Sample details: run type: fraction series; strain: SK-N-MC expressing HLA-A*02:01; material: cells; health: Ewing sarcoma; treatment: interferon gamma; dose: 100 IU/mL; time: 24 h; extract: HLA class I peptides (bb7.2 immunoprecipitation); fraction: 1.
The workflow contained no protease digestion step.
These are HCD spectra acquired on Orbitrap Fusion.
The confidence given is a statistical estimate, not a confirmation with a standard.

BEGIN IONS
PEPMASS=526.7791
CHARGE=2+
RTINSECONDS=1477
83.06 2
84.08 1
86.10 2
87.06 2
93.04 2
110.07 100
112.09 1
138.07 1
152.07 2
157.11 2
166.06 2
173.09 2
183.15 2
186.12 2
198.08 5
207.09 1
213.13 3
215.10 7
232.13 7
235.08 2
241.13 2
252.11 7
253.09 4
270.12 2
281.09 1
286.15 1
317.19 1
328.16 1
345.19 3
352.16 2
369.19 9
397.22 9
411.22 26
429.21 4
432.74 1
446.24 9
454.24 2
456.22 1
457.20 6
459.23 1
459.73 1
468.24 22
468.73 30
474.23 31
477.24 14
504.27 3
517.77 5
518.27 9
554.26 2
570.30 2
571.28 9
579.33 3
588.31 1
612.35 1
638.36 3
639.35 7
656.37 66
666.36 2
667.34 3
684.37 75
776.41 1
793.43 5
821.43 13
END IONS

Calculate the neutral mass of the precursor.
The expression (m/z − 1.00728) × 2 evaluates to 1051.544 Da.

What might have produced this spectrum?
RTSEPLHNV - 0.99

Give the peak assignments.
232.13 is y2, 369.19 is y3, 579.33 is y5, 345.19 is b3, 474.23 is b4, 571.28 is b5, 286.15 is b5^2, 684.37 is b6, 821.43 is b7, 411.22 is b7^2, 468.24 is b8^2, 215.10 is y2-NH3, 352.16 is y3-NH3, 241.13 is b2-NH3, 328.16 is b3-NH3, 456.22 is b4-H2O, 457.20 is b4-NH3, 554.26 is b5-NH3, 666.36 is b6-H2O, 667.34 is b6-NH3, 459.23 is b8-H2O^2, 459.73 is b8-NH3^2, 317.19 is a3, 446.24 is a4, 656.37 is a6, 793.43 is a7, 517.77 is precursor-H2O^2, 518.27 is precursor-NH3^2, 252.11 is int(HN), 477.24 is int(EPLH), 86.10 is immonium L/I, 87.06 is immonium N, 110.07 is immonium H, 112.09 is immonium R-NH3

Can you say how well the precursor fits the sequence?
Theoretical m/z 526.7778; mass error +2.5 ppm.

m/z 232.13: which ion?
The ion at m/z 232.13 is y2, corresponding to the last 2 residues (NV), charge 1+.